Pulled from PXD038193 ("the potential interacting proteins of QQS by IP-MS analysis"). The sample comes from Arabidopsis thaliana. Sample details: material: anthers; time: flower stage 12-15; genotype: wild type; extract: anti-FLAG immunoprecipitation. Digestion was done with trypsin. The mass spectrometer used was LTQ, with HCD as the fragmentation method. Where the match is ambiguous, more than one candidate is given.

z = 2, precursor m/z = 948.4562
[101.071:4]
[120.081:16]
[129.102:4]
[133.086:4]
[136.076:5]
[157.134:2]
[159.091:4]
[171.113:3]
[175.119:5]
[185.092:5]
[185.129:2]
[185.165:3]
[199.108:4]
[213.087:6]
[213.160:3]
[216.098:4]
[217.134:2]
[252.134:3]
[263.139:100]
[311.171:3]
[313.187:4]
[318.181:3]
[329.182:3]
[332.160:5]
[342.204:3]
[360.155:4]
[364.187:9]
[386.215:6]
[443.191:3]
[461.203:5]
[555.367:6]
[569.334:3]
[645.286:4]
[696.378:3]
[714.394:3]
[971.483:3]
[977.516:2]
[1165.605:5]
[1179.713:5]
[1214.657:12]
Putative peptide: SPFPATITSSPSPDFTPF - 0.85
Chemical formula: C89H126N18O28
Mass error: -0.6 ppm
Share of listed intensity explained: 61%
Bond coverage: 4 of 17
Measured neutral mass: 1894.898 Da
Termini: one end was not made by the enzyme
Peak labels:
263.139 y2
364.187 y3
185.092 b2
332.160 b3
696.378 b7-H2O
971.483 b10-H2O
171.113 int. TP-CO
199.108 int. TP
213.087 int. PD
360.155 int. PDF
461.203 int. PDFT
645.286 int. PSPDFT
120.081 imm. F